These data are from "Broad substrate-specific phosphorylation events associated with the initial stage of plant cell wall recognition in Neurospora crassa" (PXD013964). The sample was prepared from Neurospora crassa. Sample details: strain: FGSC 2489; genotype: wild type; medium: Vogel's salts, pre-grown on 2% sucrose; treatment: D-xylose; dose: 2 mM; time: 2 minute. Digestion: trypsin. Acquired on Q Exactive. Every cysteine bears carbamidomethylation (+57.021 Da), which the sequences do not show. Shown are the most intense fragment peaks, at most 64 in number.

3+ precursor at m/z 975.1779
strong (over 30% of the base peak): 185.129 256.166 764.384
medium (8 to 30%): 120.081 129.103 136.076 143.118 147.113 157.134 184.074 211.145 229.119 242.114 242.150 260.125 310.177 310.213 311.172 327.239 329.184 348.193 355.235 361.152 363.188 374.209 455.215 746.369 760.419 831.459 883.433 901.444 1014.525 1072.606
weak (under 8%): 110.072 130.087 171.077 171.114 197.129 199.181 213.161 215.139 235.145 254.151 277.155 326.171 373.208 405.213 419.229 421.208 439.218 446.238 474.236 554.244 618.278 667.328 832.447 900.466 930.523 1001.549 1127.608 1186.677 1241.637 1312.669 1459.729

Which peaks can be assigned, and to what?
  110.072 imm H
  120.081 imm F
  129.103 y1-H2O
  130.087 y1-NH3
  136.076 imm Y
  143.118 AV-CO internal
  147.113 y1
  157.134 a2
  171.114 AV internal
  185.129 b2
  197.129 TL-H2O internal
  211.145 PL internal
  215.139 TL internal
  229.119 LD internal
  242.150 AAV internal
  256.166 b3
  310.177 y2
  326.171 PLD internal
  327.239 a4
  329.184 GGTL internal
  355.235 b4
  405.213 AAVY internal
  421.208 y3-H2O
  439.218 y3
  446.238 FANI internal
  455.215 PLDE internal
  554.244 y4
  618.278 PLDEY internal
  667.328 y5
  746.369 y6-H2O
  764.384 y6
  883.433 y7-H2O
  901.444 y7
  1014.525 y8
  1127.608 y9
  1241.637 y10
  1312.669 y11

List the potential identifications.
#1 LAAVYGGTLLDSVGFFANILHPLDEYK | 0.99

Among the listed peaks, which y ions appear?
y1, y2, y3, y4, y5, y6, y7, y8, y9, y10 and y11.